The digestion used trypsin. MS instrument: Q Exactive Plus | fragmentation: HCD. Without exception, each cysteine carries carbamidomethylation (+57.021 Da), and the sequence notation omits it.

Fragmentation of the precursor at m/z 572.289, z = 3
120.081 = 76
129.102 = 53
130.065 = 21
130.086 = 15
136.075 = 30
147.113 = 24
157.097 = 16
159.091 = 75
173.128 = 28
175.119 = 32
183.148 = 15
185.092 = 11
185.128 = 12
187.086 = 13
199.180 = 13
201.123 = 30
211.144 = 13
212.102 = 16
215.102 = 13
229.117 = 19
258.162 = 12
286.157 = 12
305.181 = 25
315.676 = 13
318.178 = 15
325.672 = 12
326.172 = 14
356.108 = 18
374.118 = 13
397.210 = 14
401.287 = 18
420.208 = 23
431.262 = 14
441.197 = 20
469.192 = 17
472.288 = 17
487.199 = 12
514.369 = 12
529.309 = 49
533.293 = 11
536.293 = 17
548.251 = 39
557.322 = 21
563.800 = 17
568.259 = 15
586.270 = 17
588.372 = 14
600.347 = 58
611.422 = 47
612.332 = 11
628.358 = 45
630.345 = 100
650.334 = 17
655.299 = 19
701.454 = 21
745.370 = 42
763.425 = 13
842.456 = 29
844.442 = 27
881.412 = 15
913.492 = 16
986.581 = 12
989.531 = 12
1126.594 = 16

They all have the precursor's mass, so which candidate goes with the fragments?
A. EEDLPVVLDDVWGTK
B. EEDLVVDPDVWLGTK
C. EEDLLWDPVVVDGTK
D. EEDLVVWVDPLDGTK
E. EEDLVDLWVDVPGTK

Candidate D. Matching the b and y ions to the spectrum gives 4 for A, 5 for B, 5 for C, 11 for D and 5 for E.

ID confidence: almost certain
Peaks accounted for: y1-18 129.10, y1-17 130.09, y1 147.11, W immonium 159.09, y3 305.18, y6^2 315.68, internal DPL 326.17, b3-18 356.11, b3 374.12, y4 420.21, internal DPLD 441.20, b4-18 469.19, b4 487.20, y5 533.29, b5-18 568.26, b5 586.27, y6-18 612.33, y6 630.35, y7 745.37, y8 844.44